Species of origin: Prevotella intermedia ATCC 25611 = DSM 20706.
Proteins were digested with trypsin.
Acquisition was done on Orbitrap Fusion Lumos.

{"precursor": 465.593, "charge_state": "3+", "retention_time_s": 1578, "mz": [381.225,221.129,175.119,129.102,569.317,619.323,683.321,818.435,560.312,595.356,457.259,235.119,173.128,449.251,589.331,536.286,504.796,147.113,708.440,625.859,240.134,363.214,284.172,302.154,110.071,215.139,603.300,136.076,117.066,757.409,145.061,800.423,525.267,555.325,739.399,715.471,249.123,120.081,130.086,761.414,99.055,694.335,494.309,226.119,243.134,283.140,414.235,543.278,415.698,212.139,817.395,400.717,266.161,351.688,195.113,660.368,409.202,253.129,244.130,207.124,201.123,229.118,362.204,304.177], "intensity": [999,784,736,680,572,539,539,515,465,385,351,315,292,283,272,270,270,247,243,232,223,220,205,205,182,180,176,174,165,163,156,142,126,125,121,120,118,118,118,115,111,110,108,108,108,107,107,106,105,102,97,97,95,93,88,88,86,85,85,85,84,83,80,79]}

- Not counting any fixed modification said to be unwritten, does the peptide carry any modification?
  Yes, the following: deamidation on N6.

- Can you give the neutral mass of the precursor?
  1393.757 Da, which is the difference m/z − 1.00728 multiplied by 3.

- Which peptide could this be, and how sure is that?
  - GSIEGN(+0.98)KITIPHK - strong, 95%

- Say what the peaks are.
  y1 at 147.113; y2 at 284.172; y3 at 381.225; y4 at 494.309; y5 at 595.356; y6 at 708.440; y9++ at 504.796; y10++ at 569.317; y11++ at 625.859; b2 at 145.061; b8 at 800.423; y1-H2O at 129.102; y1-NH3 at 130.086; y2-H2O at 266.161; y3-H2O at 363.214; y10-H2O++ at 560.312; y12-H2O++ at 660.368; b3-H2O at 240.134; a2 at 117.066; internal GN(+0.98)KI at 414.235; internal TIPH at 449.251; imm H at 110.071

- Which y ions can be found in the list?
  y1, y2, y3, y4, y5, y6, y9, y10 and y11.

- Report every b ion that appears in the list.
  b2 and b8.

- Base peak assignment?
  You are looking at y3 at m/z 381.225, which corresponds to the last 3 residues (PHK), charge 1+.